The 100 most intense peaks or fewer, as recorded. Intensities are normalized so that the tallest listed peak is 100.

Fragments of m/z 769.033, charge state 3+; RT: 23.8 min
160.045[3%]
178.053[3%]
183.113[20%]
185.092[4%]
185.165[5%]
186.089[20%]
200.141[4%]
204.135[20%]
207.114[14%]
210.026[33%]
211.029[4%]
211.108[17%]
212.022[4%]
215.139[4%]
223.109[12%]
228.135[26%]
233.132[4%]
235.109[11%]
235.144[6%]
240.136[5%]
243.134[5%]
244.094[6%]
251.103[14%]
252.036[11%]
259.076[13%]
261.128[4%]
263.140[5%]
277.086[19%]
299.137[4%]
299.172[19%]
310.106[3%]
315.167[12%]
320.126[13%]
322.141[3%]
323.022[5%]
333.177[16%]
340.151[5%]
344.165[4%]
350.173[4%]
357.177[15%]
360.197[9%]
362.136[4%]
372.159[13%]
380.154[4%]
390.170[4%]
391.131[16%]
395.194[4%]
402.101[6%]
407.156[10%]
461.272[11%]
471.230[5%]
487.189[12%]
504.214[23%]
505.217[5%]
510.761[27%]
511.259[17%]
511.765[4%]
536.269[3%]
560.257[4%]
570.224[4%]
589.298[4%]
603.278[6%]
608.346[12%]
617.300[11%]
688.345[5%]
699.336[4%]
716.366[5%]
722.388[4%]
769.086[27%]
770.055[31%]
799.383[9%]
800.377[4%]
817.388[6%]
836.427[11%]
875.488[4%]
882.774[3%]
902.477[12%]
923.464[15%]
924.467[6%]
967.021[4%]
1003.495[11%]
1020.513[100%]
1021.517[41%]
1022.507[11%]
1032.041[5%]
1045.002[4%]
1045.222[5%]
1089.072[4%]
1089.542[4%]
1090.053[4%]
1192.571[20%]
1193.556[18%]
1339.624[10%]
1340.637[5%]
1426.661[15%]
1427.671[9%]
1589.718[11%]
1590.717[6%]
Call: LNEM(ox)IVYSFGDPSNNFKEGK
Confidence: very high, 99%
PTMs: oxidation on M4; Theoretical neutral mass: 2304.0732 Da; Precursor neutral mass: 2304.077 Da
Fragment matches: y9+ = 1020.513; y9+ isotope = 1021.517; y9++ = 510.761; b2+ = 228.135; b4+ = 504.214; y11+ = 1192.571; y2+ = 204.135; EM(ox) internal = 277.086; y9++ isotope = 511.259; b2-NH3+ = 211.108; NEM(ox) internal = 391.131; y3+ = 333.177; b3+ = 357.177; y8+ = 923.464; y13+ = 1426.661; SF-CO internal = 207.114; YS internal = 251.103; EM(ox)-H2O internal = 259.076; EM(ox)I-H2O internal = 372.159; FGD internal = 320.126; YS-CO internal = 223.109; b4-NH3+ = 487.189; y3-H2O+ = 315.167; y5+ = 608.346; SF internal = 235.109; y4+ = 461.272; y14+ = 1589.718; b5+ = 617.300; y9-NH3+ = 1003.495; y7+ = 836.427; SFGD internal = 407.156; y12+ = 1339.624; M(ox)IV internal = 360.197; y13+ isotope = 1427.671; y14+ isotope = 1590.717; NE internal = 244.094; y8+ isotope = 924.467; VY-CO internal = 235.144; b3-NH3+ = 340.151; b4+ isotope = 505.217; VY internal = 263.140; PSNNFK internal = 688.345; b6+ = 716.366; y12+ isotope = 1340.637; y9++ 2nd isotope = 511.765; EM(ox)I internal = 390.170; PS internal = 185.092; y6+ = 722.388; M(ox)I internal = 261.128; a5+ = 589.298; a2+ = 200.141; PSN internal = 299.137; b6-NH3+ = 699.336; VYS internal = 350.173; M(ox)I-CO internal = 233.132

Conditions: Enzyme used for proteolysis: trypsin. Instrument used: Q Exactive HF. Fragmentation used: HCD.